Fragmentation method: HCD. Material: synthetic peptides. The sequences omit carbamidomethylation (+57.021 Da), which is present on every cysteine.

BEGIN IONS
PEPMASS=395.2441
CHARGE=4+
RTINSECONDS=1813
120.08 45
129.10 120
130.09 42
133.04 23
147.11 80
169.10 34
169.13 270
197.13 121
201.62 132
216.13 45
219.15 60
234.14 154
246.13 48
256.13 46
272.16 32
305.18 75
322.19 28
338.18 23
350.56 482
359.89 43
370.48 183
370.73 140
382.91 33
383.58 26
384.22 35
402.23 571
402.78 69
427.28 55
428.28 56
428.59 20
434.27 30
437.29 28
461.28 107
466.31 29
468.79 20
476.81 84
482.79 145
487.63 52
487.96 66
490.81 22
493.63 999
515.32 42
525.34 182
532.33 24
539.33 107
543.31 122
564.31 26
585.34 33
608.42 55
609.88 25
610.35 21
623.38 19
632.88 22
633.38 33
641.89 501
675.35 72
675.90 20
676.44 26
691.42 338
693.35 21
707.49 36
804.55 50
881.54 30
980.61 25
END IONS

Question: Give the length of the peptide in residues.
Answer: Length: 14 residues.

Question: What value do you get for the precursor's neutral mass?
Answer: 1576.947 Da, from (m/z − 1.00728) × 4.

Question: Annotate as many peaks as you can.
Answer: 147.11 is y1 +K | 234.14 is y2 +S | 305.18 is y3 +A | 402.23 is y4 +P | 201.62 is y4++ | 515.32 is y5 +I | 675.35 is y6 +C | 338.18 is y6++ | 585.34 is y10++ | 641.89 is y11++ +L | 691.42 is y12++ +V | 461.28 is y12+++ | 493.63 is y13+++ +P | 370.48 is y13++++ | 197.13 is b2 +VP | 532.33 is b9++ | 129.10 is y1-H2O | 130.09 is y1-NH3 | 216.13 is y2-H2O | 384.22 is y4-H2O | 632.88 is y11-H2O++ | 633.38 is y11-NH3++ | 169.13 is a2 | 169.10 is int PA | 256.13 is int PAS | 466.31 is int PVLR | 133.04 is C(cam) immonium | 370.73 is y13++++ 13C

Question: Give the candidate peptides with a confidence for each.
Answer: VPVLRPLKCIPASK (99%)